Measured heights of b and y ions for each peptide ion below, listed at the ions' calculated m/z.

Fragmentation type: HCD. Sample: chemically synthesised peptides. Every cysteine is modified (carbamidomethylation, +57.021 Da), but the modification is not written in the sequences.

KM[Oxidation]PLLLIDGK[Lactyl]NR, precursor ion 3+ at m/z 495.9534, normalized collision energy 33
175.119 [19][y1] 243.641 [1][b4(2+)] 245.143 [1][y3(2+)] 273.653 [2][y4(2+)] 276.138 [5][b2]
289.162 [8][y2] 331.167 [1][y5(2+)] 356.725 [1][b6(2+)] 387.709 [1][y6(2+)] 486.274 [8][b4]
489.278 [5][y3] 499.291 [2][b9(2+)] 546.299 [61][y4] 557.335 [2][y9(2+)] 599.349 [30][b10(2+)]
599.359 [30][b5] 656.371 [1][b11(2+)] 661.326 [100][y5] 712.443 [24][b6] 774.410 [30][y6]
887.495 [4][y7]

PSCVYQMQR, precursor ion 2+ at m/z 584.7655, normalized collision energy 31
175.119 [48][y1] 185.092 [35][b2] 303.178 [8][y2] 345.123 [29][b3] 434.218 [16][y3]
444.191 [13][b4] 536.239 [3][y8(2+)] 562.277 [22][y4] 607.254 [1][b5] 725.340 [100][y5]
824.408 [39][y6] 866.354 [1][b7] 984.439 [55][y7] 994.412 [1][b8] 1071.471 [91][y8]

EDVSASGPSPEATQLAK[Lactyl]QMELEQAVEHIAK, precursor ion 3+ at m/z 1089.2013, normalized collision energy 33
147.113 [22][y1] 218.150 [10][y2] 245.077 [100][b2] 331.234 [20][y3] 344.145 [30][b3]
431.177 [19][b4] 468.293 [34][y4] 597.336 [43][y5] 696.404 [22][y6] 767.441 [24][y7]
895.500 [16][y8] 1024.542 [28][y9] 1137.626 [22][y10] 1218.626 [33][y21(2+)] 1266.669 [23][y11]
1310.668 [15][y23(2+)] 1339.179 [20][y24(2+)] 1397.709 [48][y12] 1525.768 [25][y13] 1725.884 [19][y14]
1796.921 [25][y15]

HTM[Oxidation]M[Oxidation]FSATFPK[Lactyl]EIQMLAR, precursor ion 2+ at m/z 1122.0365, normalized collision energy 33
175.119 [25][y1] 239.114 [51][b2] 246.156 [9][y2] 359.240 [8][y3] 386.149 [6][b3]
490.281 [7][y4] 533.185 [7][b4] 618.339 [13][y5] 680.253 [5][b5] 692.307 [3][b11(2+)]
731.423 [12][y6] 860.466 [7][y7] 939.370 [3][b8] 1060.582 [7][y8] 1086.438 [3][b9]
1157.635 [100][y9] 1304.703 [46][y10] 1405.751 [40][y11] 1476.788 [31][y12] 1563.820 [41][y13]
1710.888 [19][y14]

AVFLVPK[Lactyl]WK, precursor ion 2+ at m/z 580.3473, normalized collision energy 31
147.113 [3][y1] 171.113 [25][b2] 315.684 [1][y4(2+)] 318.181 [30][b3] 333.192 [14][y2]
365.218 [1][y5(2+)] 431.265 [7][b4] 530.334 [1][b5] 533.308 [5][y3] 627.386 [1][b6]
630.361 [100][y4] 729.429 [25][y5] 842.513 [7][y6] 989.582 [12][y7]

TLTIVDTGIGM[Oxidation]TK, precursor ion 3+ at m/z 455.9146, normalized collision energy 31
147.113 [10][y1] 215.139 [70][b2] 248.160 [13][y2] 283.154 [8][y5(2+)] 311.665 [2][y6(2+)]
316.187 [21][b3] 362.189 [3][y7(2+)] 395.196 [5][y3] 429.271 [9][b4] 452.217 [100][y4]
528.339 [6][b5] 565.301 [21][y5] 576.302 [1][y11(2+)] 622.323 [27][y6] 643.366 [5][b6]
723.371 [5][y7] 744.414 [2][b7] 801.435 [7][b8] 838.398 [6][y8] 937.466 [7][y9]

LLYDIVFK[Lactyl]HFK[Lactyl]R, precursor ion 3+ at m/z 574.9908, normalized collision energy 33
175.119 [22][y1] 227.175 [30][b2] 330.185 [9][y4(2+)] 375.235 [17][y2] 430.243 [10][y5(2+)]
503.777 [29][y6(2+)] 505.266 [5][b4] 522.303 [29][y3] 553.311 [27][y7(2+)] 609.853 [29][y8(2+)]
659.362 [71][y4] 667.367 [22][y9(2+)] 748.898 [42][y10(2+)] 805.440 [10][y11(2+)] 859.478 [50][y5]
1006.547 [100][y6] 1105.615 [46][y7] 1218.699 [10][y8] 1333.726 [12][y9]

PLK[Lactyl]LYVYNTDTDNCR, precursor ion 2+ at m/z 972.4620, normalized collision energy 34
175.119 [13][y1] 211.144 [9][b2] 411.260 [100][b3] 524.344 [27][b4] 687.408 [14][b5]
786.476 [6][b6]

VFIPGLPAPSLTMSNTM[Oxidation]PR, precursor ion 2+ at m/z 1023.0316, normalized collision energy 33
175.119 [41][y1] 247.144 [82][b2] 272.172 [28][y2] 360.228 [13][b3] 514.302 [46][b5]
625.797 [53][y11(2+)] 721.330 [20][y6] 843.421 [18][y16(2+)] 852.370 [19][y7] 953.418 [27][y8]
1153.534 [22][y10] 1250.587 [56][y11] 1418.677 [100][y13] 1685.835 [20][y16]

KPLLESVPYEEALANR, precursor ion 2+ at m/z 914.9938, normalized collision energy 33
175.119 [16][y1] 226.155 [11][b2] 289.162 [2][y2] 339.239 [13][b3] 360.199 [4][y3]
452.323 [10][b4] 544.320 [6][y5] 581.366 [8][b5] 668.398 [8][b6] 673.363 [7][y6]
767.466 [19][b7] 802.405 [3][y7] 965.469 [2][y8] 1062.521 [100][y9] 1161.590 [14][y10]
1248.622 [29][y11] 1377.664 [27][y12] 1490.749 [21][y13] 1603.833 [9][y14] 1700.885 [11][y15]

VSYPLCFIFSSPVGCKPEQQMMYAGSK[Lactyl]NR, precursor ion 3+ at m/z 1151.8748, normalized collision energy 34
175.119 [33][y1] 187.108 [11][b2] 350.171 [6][b3] 576.310 [9][y4] 633.331 [41][y5]
704.369 [39][y6] 867.432 [41][y7] 998.472 [34][y8] 1129.513 [30][y9] 1257.571 [24][y10]
1385.630 [14][y11] 1611.725 [100][y13] 1739.820 [12][y14]